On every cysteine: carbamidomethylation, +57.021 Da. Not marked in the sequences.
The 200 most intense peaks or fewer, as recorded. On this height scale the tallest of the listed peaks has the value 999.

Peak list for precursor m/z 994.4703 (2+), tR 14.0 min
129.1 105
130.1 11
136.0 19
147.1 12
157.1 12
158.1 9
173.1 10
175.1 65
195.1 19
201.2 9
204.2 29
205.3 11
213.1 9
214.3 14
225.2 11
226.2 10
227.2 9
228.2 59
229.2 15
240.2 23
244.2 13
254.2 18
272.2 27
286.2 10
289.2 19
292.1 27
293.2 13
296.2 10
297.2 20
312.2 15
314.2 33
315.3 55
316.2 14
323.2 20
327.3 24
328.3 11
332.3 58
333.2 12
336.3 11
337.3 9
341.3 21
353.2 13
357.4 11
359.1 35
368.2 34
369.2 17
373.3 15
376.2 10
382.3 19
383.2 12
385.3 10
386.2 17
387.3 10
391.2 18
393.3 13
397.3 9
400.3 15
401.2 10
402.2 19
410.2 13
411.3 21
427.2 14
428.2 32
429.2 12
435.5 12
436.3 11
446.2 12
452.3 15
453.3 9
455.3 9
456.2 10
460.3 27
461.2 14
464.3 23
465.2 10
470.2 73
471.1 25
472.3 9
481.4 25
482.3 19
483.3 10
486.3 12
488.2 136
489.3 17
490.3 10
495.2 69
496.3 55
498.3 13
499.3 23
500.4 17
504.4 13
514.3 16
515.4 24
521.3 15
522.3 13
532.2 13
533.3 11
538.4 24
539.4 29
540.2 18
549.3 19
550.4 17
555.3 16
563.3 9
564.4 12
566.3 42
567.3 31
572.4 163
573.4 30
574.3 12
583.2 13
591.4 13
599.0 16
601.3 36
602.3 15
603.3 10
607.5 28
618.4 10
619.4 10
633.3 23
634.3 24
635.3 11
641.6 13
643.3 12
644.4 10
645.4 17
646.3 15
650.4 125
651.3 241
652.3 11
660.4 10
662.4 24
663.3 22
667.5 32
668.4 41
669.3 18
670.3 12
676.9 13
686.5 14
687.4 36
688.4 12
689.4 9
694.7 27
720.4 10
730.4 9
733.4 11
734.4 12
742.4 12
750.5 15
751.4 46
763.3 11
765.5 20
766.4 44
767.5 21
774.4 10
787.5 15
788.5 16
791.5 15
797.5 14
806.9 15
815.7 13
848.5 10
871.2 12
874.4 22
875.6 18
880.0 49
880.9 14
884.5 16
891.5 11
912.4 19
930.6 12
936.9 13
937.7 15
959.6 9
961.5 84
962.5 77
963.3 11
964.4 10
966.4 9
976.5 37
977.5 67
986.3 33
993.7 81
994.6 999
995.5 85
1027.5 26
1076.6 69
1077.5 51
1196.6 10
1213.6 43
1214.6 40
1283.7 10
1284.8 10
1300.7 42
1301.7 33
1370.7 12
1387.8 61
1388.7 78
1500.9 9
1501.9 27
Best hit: DDKEISSHDSSTNGLINR, confident
Formula: C79H130N26O34; Calculated monoisotopic mass: 1986.9243 Da; Mass error: +0.9 ppm; Share of listed intensity explained: 23%; Bond coverage: 15 of 17; From protein: Glucose-6-phosphate isomerase (pgi, P0A6T2); Location: 526-543; Species: Escherichia coli; Neutral mass: 1986.926 Da; Stretches of unproven order: D1-K3
Ions assigned: y1 at 175.1; y2 at 289.2; y3 at 402.2; y4 at 515.4; y5 at 572.4; y6 at 686.5; y7 at 787.5; y8 at 874.4; y9 at 961.5; y9^2 at 481.4; y10 at 1076.6; y11 at 1213.6; y11^2 at 607.5; y12 at 1300.7; y13 at 1387.8; b3 at 359.1; b4 at 488.2; b5 at 601.3; b8 at 912.4; b9 at 1027.5; y1-18 at 157.1; y3-17 at 385.3; y5-17 at 555.3; y6-18 at 668.4; y11-17 at 1196.6; y13-17 at 1370.7; b2-18 at 213.1; b3-18 at 341.3; b4-18 at 470.2; b5-18 at 583.2; a4 at 460.3; a6 at 660.4; a8 at 884.5; b4 iso1 at 489.3; b5 iso1 at 602.3; y6-18 iso1 at 669.3; y10 iso1 at 1077.5; y11 iso1 at 1214.6; y12 iso1 at 1301.7

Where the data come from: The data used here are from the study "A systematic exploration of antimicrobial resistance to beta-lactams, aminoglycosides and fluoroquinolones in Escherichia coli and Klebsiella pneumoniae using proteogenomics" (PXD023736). organism=Escherichia coli. Experimental condition: material: cell pellet; medium: Mueller-Hinton II broth; time: overnight culture. Cleaved with trypsin. The instrument was Orbitrap Fusion Lumos, and the fragmentation method was HCD. Fragment m/z values are accurate only to about 0.5.